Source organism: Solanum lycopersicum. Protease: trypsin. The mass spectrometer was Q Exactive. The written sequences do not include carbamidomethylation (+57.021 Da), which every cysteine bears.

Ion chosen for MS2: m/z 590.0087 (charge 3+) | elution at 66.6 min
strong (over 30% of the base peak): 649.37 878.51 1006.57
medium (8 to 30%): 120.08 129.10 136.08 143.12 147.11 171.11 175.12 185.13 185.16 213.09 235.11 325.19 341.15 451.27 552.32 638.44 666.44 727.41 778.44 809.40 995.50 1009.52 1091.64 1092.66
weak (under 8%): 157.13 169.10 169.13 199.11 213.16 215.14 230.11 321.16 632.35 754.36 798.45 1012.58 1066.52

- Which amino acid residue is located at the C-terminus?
  Arginine, written R.

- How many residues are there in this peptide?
  The peptide has 15 residues.

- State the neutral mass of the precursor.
  First m/z − 1.00728, then × 3: 1767.004 Da.

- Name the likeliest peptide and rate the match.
  - VLTRPVPDQLPTIYR (0.99)

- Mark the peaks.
  136.08 -> imm(Y), 171.11 -> int. PT-CO, 175.12 -> y1, 185.16 -> a2, 199.11 -> int. PT, 213.09 -> int. PD, 213.16 -> b2, 215.14 -> int. LT, 321.16 -> y2-NH3, 325.19 -> y5++, 341.15 -> int. PDQ, 451.27 -> y3, 552.32 -> y4, 632.35 -> y5-NH3, 649.37 -> y5, 778.44 -> y13++, 878.51 -> b8, 1006.57 -> b9